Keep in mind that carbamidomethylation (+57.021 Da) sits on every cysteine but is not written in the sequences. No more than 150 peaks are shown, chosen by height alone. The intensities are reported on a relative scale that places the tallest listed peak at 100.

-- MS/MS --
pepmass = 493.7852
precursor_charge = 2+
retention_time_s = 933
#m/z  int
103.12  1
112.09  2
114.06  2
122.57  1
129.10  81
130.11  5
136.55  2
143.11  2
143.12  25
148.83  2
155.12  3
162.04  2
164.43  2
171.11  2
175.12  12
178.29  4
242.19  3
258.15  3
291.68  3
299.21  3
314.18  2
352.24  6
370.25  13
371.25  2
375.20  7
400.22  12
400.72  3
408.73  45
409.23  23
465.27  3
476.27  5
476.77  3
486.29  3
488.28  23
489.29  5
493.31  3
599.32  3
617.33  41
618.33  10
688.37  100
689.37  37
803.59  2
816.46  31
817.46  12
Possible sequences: {"GLKAELAER": "secure"}
Modifications: none | Theoretical neutral mass: 985.5556 Da | Matched intensity: 77% | Cleavages seen: 7 of 8 | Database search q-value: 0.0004 | Neutral mass: 985.556 Da | Residues whose order the peaks leave open: A7-E8
What each peak is: 112.09 = imm R-17, 143.12 = a2, 171.11 = b2, 175.12 = y1, 242.19 = int LK, 299.21 = b3, 314.18 = int AEL, 352.24 = b4-18, 370.25 = b4, 371.25 = b4 13C, 375.20 = y3, 400.22 = y7-17^2, 400.72 = y7-17^2 13C, 408.73 = y7^2, 409.23 = y7^2 13C, 465.27 = y8^2, 488.28 = y4, 489.29 = y4 13C, 599.32 = y5-18, 617.33 = y5, 618.33 = y5 13C, 688.37 = y6, 689.37 = y6 13C, 816.46 = y7, 817.46 = y7 13C

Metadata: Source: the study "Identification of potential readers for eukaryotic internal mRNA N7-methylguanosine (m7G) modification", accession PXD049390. Material from Homo sapiens was analysed. Recorded for this sample: strain: HepG2; material: cell lysate; extract: biotinylated RNA probe streptavidin pull-down; fraction: gel band 03. Enzymatic digestion was performed using trypsin. These spectra were measured on Orbitrap Fusion Lumos.